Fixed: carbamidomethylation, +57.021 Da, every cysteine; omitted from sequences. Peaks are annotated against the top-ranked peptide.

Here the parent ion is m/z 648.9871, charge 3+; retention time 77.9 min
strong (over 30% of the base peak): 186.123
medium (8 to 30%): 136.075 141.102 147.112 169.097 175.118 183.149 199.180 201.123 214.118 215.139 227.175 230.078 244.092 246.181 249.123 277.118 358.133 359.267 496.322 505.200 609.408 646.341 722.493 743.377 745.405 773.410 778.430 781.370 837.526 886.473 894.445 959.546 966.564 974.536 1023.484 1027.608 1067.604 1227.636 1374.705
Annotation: y1 (147.112), y2 (246.181), y3 (359.267), y4 (496.322), y5 (609.408), y6 (722.493), y7 (837.526), y8 (966.564), y9 (1067.604), y10 (1227.636), y11 (1374.705), b2 (214.118), y12-NH3²⁺ (743.377), a2 (186.123), int LL-CO (199.180), int LL (227.175), int ND (230.078), int DQ (244.092), int NDQ (358.133), int NDQF (505.200)
Candidate sequences:
#1 NVNDQFCTEDLLHLVK [99%]
Formula: C84H133N23O28S
Mass error: -0.8 ppm
Cleavages seen: 12 of 15
Neutral mass: 1943.939 Da

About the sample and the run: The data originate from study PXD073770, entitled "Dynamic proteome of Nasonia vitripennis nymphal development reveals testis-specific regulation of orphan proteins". The material is from Nasonia vitripennis. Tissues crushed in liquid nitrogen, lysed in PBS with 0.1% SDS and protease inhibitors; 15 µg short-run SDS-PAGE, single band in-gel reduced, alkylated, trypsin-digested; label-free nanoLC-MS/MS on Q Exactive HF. The peptides result from digestion with trypsin. Instrument used: Q Exactive HF.